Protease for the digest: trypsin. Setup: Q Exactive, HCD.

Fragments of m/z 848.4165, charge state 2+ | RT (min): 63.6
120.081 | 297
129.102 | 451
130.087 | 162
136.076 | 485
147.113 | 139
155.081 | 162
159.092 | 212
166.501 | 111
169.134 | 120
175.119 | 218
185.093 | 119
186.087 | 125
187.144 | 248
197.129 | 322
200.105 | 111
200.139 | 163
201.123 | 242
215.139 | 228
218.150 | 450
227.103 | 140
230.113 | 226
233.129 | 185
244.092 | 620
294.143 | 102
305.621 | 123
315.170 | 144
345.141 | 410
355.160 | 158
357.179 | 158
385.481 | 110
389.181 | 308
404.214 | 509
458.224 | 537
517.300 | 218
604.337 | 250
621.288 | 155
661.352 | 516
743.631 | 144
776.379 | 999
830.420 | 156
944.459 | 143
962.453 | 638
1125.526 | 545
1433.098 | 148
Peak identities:
mz,ion
129.102,y1-H2O
130.087,y1-NH3
136.076,imm(Y)
147.113,y1
159.092,imm(W)
187.144,a2
197.129,b2-H2O
200.139,y2-H2O
201.123,y2-NH3
215.139,b2
218.150,y2
230.113,int TQ
244.092,int QD
345.141,int TQD
357.179,int QDI
404.214,y4
458.224,b4
517.300,y5
604.337,y6
661.352,y7
776.379,y8
962.453,y9
1125.526,y10
Candidates:
1) LTQDIYWN(+0.98)GSIGEAK, probability 0.99
PTMs: deamidation on N8
Error: +1.9 ppm
Explained intensity: 73%